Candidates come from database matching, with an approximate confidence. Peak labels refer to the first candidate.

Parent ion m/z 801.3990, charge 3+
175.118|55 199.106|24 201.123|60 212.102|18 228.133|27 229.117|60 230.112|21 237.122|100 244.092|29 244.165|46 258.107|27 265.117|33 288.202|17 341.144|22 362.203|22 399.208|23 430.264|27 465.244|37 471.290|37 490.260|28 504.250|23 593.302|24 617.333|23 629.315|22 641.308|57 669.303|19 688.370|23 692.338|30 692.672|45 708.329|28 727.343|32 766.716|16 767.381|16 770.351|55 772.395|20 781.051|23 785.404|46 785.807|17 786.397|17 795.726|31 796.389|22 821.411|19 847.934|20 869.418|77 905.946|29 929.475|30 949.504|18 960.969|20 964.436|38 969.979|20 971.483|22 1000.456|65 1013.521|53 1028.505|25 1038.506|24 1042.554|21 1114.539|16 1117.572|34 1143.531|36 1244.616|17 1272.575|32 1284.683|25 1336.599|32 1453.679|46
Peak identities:
- y(1)+, 175.118
- a(2)+, 201.123
- b(2)+, 229.117
- int PEN, 341.144
- b(4)+, 465.244
- y(4)+, 504.250
- b(5)+, 593.302
- y(5)+, 641.308
- y(17)+++, 692.338
- y(17)+++ isotope, 692.672
- b(6)+, 708.329
- y(12)++, 727.343
- b(13)++, 767.381
- y(6)+, 770.351
- p-NH3+++, 795.726
- b(7)+, 821.411
- y(14)++, 847.934
- y(7)+, 869.418
- b(8)+, 949.504
- y(16)-NH3++, 960.969
- y(8)+, 1000.456
- b(19)++, 1114.539
- y(12)+, 1453.679
Leading candidate: DIVHQDLKPENIMVEHNTNR (0.99)
Molecular formula: C101H164N32O34S
Theoretical neutral mass: 2401.1808 Da
Precursor mass error: -2.4 ppm
Share of listed intensity explained: 42%
Bond coverage: 13 of 19
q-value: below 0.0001
Taxon: Sparus aurata
Precursor neutral mass: 2401.175 Da

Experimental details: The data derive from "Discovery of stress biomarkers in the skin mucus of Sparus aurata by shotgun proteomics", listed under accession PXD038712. The biological material was derived from Sparus aurata. Conditions of this sample: material: skin mucus; treatment: hypoxia. Proteolysis: trypsin. The peptides were measured on Q Exactive.